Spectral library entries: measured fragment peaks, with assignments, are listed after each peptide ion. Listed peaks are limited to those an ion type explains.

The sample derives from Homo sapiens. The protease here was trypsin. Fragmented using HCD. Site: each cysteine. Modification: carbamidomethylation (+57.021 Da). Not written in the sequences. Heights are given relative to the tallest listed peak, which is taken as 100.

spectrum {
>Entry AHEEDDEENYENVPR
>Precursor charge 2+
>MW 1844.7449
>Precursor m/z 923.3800
m/z & Relative intensity (%) & Ion \\
110.072 & 14 & imm(H) \\
136.076 & 4 & imm(Y) \\
181.109 & 19 & a2 \\
209.103 & 100 & b2 \\
255.146 & 4 & y2-NH3 \\
272.171 & 32 & y2 \\
338.146 & 42 & b3 \\
467.188 & 15 & b4 \\
485.285 & 18 & y4 \\
582.214 & 9 & b5 \\
614.321 & 7 & y5 \\
777.393 & 7 & y6 \\
826.283 & 9 & b7 \\
887.854 & 25 & y14²⁺ \\
891.423 & 16 & y7 \\
914.370 & 25 & p-H2O²⁺ \\
1020.473 & 8 & y8 \\
1149.505 & 6 & y9 \\
1379.550 & 20 & y11 \\
1508.588 & 19 & y12 \\
1509.586 & 20 & y12 isotope \\
1637.670 & 46 & y13 \\
}
Assignment confidence: almost certain

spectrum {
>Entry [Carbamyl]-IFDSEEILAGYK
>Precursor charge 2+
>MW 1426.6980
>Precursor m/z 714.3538
m/z & Relative intensity (%) & Ion \\
120.081 & 73 & imm(F) \\
129.102 & 100 & a1 \\
130.086 & 9 & y1-NH3 \\
136.075 & 23 & imm(Y) \\
147.113 & 20 & y1 \\
157.097 & 71 & b1 \\
227.175 & 6 & int. IL \\
235.107 & 11 & int. FD-CO \\
259.092 & 5 & int. EE \\
263.102 & 12 & int. FD \\
310.177 & 9 & y2 \\
346.124 & 9 & int. SEE \\
350.133 & 8 & int. FDS \\
367.197 & 29 & y3 \\
419.193 & 7 & b3 \\
438.233 & 43 & y4 \\
488.212 & 5 & b4-H2O \\
551.318 & 36 & y5 \\
617.257 & 6 & b5-H2O \\
664.400 & 18 & y6 \\
764.306 & 6 & b6 \\
793.446 & 22 & y7 \\
1009.517 & 39 & y9 \\
1124.544 & 47 & y10 \\
1253.596 & 9 & y11-H2O \\
1271.615 & 41 & y11 \\
}
Assignment confidence: almost certain

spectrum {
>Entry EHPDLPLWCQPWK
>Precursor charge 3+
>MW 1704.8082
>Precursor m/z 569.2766
m/z & Relative intensity (%) & Ion \\
129.102 & 12 & y1-H2O \\
130.086 & 9 & y1-NH3 \\
133.043 & 11 & imm(C(cam)) \\
147.113 & 13 & y1 \\
159.091 & 97 & imm(W) \\
183.149 & 10 & int. LP-CO \\
211.144 & 8 & int. LP \\
213.086 & 11 & int. PD \\
249.098 & 19 & b2-H2O \\
256.144 & 10 & int. PW-CO \\
267.108 & 33 & b2 \\
284.138 & 18 & int. PW \\
289.096 & 11 & int. CQ \\
326.170 & 15 & int. PDL \\
333.191 & 13 & y2 \\
345.164 & 13 & b6²⁺ \\
423.221 & 7 & int. PDLP \\
430.244 & 66 & y3 \\
444.197 & 11 & y6-NH3²⁺ \\
461.176 & 10 & b4-H2O \\
479.189 & 15 & b4 \\
536.304 & 14 & int. PDLPL \\
540.295 & 7 & y4-H2O \\
541.280 & 21 & y4-NH3 \\
564.277 & 9 & a5 \\
574.261 & 19 & b5-H2O \\
592.271 & 100 & b5 \\
671.318 & 4 & b6-H2O \\
689.323 & 15 & b6 \\
701.308 & 4 & y5-NH3 \\
718.333 & 59 & y5 \\
774.414 & 4 & a7 \\
784.397 & 3 & b7-H2O \\
802.409 & 30 & b7 \\
904.409 & 64 & y6 \\
988.478 & 3 & b8 \\
1017.494 & 3 & y7 \\
1018.500 & 4 & y7 isotope \\
}
Assignment confidence: almost certain

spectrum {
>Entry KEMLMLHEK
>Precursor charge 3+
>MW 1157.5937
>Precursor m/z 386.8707
m/z & Relative intensity (%) & Ion \\
101.107 & 6 & a1 \\
102.055 & 14 & imm(E) \\
104.053 & 75 & imm(M) \\
110.071 & 100 & imm(H) \\
129.102 & 95 & y1-H2O \\
130.086 & 29 & y1-NH3 \\
147.112 & 28 & y1 \\
207.110 & 18 & y3²⁺ \\
217.136 & 25 & int. ML-CO \\
223.155 & 9 & int. LH-CO \\
233.095 & 22 & int. EM-CO \\
239.113 & 12 & int. HE-CO \\
240.134 & 19 & b2-H2O \\
241.118 & 20 & b2-NH3 \\
245.131 & 9 & int. ML \\
249.097 & 11 & int. HE-H2O \\
251.149 & 37 & int. LH \\
258.144 & 41 & b2 \\
261.089 & 14 & int. EM \\
263.652 & 6 & y4²⁺ \\
267.108 & 41 & int. HE \\
276.155 & 22 & y2 \\
356.163 & 9 & int. EML-H2O \\
371.174 & 6 & b3-H2O \\
372.157 & 23 & b3-NH3 \\
374.174 & 6 & int. EML \\
380.192 & 17 & int. LHE \\
381.195 & 19 & p-NH3³⁺ \\
382.189 & 11 & int. MLH \\
389.184 & 17 & b3 \\
395.203 & 6 & y3-H2O \\
413.213 & 60 & y3 \\
485.241 & 22 & b4-NH3 \\
502.268 & 22 & b4 \\
506.750 & 6 & b8²⁺ \\
511.231 & 7 & int. MLHE \\
526.297 & 45 & y4 \\
616.282 & 5 & b5-NH3 \\
633.311 & 9 & b5 \\
657.337 & 32 & y5 \\
770.421 & 17 & y6 \\
}
Assignment confidence: almost certain

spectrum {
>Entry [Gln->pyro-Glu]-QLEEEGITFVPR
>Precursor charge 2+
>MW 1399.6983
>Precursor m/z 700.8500
m/z & Relative intensity (%) & Ion \\
120.081 & 45 & imm(F) \\
175.119 & 36 & y1 \\
197.128 & 21 & a2 \\
215.139 & 6 & int. IT \\
225.123 & 15 & b2 \\
241.081 & 35 & int. EE-H2O \\
243.133 & 8 & int. LE \\
255.144 & 12 & y2-NH3 \\
259.091 & 38 & int. EE \\
272.172 & 64 & y2 \\
298.103 & 5 & int. EEG-H2O \\
316.113 & 14 & int. EEG \\
354.166 & 22 & b3 \\
371.238 & 21 & y3 \\
483.208 & 14 & b4 \\
518.308 & 18 & y4 \\
612.256 & 8 & b5 \\
619.357 & 100 & y5 \\
669.271 & 11 & b6 \\
732.434 & 6 & y6 \\
789.460 & 71 & y7 \\
918.499 & 23 & y8 \\
}
Assignment confidence: almost certain